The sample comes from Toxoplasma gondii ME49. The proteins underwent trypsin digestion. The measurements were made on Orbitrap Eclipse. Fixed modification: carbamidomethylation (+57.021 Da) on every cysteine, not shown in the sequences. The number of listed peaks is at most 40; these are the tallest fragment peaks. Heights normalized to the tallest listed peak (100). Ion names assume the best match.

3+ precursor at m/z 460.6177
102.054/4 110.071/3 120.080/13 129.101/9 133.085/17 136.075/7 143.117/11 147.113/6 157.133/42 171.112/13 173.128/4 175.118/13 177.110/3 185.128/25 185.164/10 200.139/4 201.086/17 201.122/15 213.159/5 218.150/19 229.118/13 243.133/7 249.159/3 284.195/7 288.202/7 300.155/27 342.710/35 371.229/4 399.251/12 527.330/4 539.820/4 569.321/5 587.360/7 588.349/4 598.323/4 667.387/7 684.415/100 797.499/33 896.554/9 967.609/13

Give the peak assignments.
684.415 y6
157.133 a2
342.710 y6^2
797.499 y7
300.155 int. VEA
185.128 b2
201.086 int. EA
201.122 int. VE-28
175.118 y1
229.118 int. VE
967.609 y9
171.112 int. AV
399.251 y7^2
143.117 int. AV-28
185.164 int. LV-28
896.554 y8
587.360 y5
667.387 y6-17
284.195 b3
213.159 int. LV
539.820 y10-18^2
102.054 imm(E)

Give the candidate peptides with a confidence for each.
* ALVEAVLPNAVKR (0.99)